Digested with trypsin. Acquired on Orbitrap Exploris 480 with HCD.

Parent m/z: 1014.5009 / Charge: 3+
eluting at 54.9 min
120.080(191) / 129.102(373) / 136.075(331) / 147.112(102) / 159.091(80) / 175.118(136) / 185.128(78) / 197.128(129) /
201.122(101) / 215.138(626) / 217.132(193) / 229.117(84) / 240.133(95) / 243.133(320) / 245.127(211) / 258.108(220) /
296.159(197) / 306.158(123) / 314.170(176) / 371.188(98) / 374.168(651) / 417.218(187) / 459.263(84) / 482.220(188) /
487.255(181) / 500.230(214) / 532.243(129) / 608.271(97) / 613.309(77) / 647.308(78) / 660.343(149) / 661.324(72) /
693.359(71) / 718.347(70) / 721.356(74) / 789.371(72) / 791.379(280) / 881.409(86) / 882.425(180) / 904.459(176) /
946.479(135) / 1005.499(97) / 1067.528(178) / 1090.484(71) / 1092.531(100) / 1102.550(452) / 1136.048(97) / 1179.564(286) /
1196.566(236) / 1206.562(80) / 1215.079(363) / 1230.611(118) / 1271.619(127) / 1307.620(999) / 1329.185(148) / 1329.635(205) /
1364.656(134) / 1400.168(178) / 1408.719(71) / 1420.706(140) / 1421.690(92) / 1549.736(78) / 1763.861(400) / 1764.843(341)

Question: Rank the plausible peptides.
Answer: EIAADIASSYEKPEEVIEYIMKDQNR
Estimated probability: 0.99

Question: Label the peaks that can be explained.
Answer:
215.138 → a2
1763.861 → y14
1215.079 → y20^2+
136.075 → imm Y
243.133 → b2
1179.564 → y19^2+
791.379 → y6
1196.566 → y9
258.108 → int. AAD
500.230 → b5
296.159 → b3-18
482.220 → b5-18
417.218 → y3
882.425 → y14^2+
1067.528 → y8
1400.168 → y24^2+
904.459 → y7
314.170 → b3
660.343 → y5
175.118 → y1
946.479 → y15^2+
1364.656 → y23^2+
532.243 → y4
1271.619 → y21^2+
201.122 → int. DI-28
1092.531 → y17^2+
371.188 → int. IAAD
1136.048 → y18^2+
229.117 → int. DI
1206.562 → y20-17^2+
185.128 → int. IA
613.309 → b6
1408.719 → y11
Likely interfering peptide: YAPFEIPSEIYAQWDAK (2+, m/z 1014.49): y1 147.112, b5 608.271, y5 647.308, y6 718.347, b6 721.356, y7 881.409, y11 1307.620, y12 1420.706, y13 1549.736